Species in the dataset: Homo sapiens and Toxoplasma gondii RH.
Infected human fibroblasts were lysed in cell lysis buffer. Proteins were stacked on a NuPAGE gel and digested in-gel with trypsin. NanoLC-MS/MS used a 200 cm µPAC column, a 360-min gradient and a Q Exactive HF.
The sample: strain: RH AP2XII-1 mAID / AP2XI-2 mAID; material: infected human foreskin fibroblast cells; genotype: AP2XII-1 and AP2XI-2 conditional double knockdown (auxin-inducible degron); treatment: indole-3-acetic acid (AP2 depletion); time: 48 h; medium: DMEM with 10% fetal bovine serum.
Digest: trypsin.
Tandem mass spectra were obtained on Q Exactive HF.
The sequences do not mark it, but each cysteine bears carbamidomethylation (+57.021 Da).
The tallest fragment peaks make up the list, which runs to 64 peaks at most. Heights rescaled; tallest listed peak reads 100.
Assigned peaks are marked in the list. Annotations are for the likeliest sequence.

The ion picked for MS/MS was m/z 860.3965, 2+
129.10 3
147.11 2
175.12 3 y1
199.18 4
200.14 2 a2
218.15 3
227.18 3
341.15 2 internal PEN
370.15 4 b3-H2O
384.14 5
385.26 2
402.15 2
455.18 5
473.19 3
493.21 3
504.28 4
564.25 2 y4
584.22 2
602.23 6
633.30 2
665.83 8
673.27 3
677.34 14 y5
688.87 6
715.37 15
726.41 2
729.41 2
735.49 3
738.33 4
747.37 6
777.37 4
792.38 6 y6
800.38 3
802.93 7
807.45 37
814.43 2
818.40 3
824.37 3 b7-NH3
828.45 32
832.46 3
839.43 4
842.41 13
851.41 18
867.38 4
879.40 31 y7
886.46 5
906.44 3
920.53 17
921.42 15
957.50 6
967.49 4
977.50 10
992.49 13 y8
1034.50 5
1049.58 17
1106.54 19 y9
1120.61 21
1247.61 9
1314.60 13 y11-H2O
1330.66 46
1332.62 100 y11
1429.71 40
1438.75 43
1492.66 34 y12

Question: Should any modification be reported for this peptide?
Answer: No reportable modification.

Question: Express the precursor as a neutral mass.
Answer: Neutral mass: 1718.778 Da; formula: (m/z − 1.00728) × 2.

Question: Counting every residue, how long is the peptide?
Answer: A total of 14 residues.

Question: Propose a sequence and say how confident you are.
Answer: QVCPENISDLTQCR, probability 99%

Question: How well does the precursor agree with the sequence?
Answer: Computed m/z 860.3931, giving +4.0 ppm error.